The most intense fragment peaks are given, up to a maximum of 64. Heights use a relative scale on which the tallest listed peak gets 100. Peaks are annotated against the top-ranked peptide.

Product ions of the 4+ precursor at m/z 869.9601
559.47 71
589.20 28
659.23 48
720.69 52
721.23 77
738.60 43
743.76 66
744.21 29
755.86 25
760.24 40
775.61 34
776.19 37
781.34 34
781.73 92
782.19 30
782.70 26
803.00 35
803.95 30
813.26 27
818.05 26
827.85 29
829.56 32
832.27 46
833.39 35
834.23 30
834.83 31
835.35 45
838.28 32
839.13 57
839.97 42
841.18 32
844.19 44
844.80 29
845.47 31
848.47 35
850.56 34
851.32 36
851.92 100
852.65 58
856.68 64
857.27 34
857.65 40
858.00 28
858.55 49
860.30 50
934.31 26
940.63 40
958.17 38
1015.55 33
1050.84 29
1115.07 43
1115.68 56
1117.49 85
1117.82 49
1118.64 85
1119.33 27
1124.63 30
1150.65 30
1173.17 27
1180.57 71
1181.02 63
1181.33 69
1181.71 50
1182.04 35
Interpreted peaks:
y7 659.23
y8 760.24
y11 1117.49
b18^2+ 958.17
b22^2+ 1181.02
Plausible peptides:
* LTEAAEKAKIELSSLTQTNMSLPFITATADGPK (weak)

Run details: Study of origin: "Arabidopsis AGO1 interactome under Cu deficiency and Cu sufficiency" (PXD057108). The analysed material came from Arabidopsis thaliana. Conditions of this sample: strain: Col-0; material: seedlings; time: 12 days growth; extract: Strep-Tactin affinity purification of TST-AGO1 complexes. Digestion: trypsin. MS/MS on Orbitrap Fusion, fragmentation by CID. Fragment tolerance: 0.5 m/z.